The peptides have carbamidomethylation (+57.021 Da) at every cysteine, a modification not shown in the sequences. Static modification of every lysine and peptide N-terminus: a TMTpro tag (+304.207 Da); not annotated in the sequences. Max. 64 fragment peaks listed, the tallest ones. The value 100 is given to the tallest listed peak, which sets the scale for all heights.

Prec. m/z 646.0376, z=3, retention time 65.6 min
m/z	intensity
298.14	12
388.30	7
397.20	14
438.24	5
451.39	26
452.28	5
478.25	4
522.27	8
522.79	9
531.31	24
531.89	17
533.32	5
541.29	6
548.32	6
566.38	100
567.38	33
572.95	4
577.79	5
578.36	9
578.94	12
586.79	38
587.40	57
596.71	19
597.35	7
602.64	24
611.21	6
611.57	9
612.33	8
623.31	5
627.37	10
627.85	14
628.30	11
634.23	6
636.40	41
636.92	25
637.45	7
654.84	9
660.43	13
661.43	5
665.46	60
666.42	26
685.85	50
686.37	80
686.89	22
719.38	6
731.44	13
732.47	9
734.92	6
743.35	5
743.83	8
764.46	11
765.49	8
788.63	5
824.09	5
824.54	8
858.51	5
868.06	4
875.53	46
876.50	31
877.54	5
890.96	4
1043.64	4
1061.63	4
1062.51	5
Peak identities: [(451.39, "y1 +K"), (566.38, "y2 +D"), (665.46, "y3 +V"), (764.46, "y4 +V"), (1061.63, "y7 +PAE"), (531.31, "y7 2+"), (660.43, "b4"), (731.44, "b5 +A"), (788.63, "b6 +G"), (875.53, "b7 +S"), (1043.64, "b9 +PA"), (522.27, "b9 2+"), (586.79, "b10 2+ +E"), (636.40, "b11 2+ +V"), (686.37, "b12 2+ +V"), (548.32, "y2-H2O"), (858.51, "b7-NH3"), (577.79, "b10-H2O 2+"), (627.37, "b11-H2O 2+"), (452.28, "y1 13C"), (567.38, "y2 13C"), (661.43, "b4 13C"), (666.42, "y3 13C"), (876.50, "b7 13C")]
Plausible peptides:
1) ANGLAGSPAEVVDK	0.99
Theoretical neutral mass: 1935.0922 Da | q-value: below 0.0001

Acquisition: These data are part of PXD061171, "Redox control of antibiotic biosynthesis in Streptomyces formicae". Organism: Streptomyces formicae. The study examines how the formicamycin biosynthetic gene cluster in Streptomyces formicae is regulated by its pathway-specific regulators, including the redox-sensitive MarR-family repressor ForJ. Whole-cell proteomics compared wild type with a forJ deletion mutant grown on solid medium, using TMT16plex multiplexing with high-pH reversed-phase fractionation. Sample details: material: whole-cell biomass; medium: SFM agar; time: 5 days growth. The peptides result from digestion with trypsin. Acquisition details: instrument Orbitrap Eclipse, fragmentation CID. Fragments were measured at unit resolution, so match them within 0.5 m/z.